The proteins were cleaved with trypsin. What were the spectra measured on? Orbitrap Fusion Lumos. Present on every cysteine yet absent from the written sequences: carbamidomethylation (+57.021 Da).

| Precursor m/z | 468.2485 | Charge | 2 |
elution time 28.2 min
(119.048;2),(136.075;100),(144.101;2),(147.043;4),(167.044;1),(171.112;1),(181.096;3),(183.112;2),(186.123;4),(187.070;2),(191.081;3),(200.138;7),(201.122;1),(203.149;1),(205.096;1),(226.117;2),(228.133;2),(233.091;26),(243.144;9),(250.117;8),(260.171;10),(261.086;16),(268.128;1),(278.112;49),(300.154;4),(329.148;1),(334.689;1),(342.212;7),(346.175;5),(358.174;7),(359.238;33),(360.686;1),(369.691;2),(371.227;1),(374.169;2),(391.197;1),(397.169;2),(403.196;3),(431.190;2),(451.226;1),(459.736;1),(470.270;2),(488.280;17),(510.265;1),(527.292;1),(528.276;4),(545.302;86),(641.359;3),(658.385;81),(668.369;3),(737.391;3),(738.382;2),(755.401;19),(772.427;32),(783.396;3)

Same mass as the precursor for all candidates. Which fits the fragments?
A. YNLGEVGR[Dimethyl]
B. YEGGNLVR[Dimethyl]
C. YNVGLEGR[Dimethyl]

Best fit: A
Matched b and y ions stand at 9 for A, 2 for B and 5 for C.

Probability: 0.90
Interpreted peaks: {"y1": 203.149, "y2": 260.171, "y3": 359.238, "y4": 488.280, "y5": 545.302, "y6": 658.385, "y7": 772.427, "b2": 278.112, "b3": 391.197, "y1-NH3": 186.123, "y2-NH3": 243.144, "y3-NH3": 342.212, "y4-H2O": 470.270, "y5-H2O": 527.292, "y5-NH3": 528.276, "y6-NH3": 641.359, "y7-NH3": 755.401, "b2-NH3": 261.086, "b3-NH3": 374.169, "b4-NH3": 431.190, "a2": 250.117, "p-NH3++": 459.736, "internal LG": 171.112, "internal GE": 187.070, "internal NL-CO": 200.138, "internal NL": 228.133, "internal LGE": 300.154, "imm(Y)": 136.075}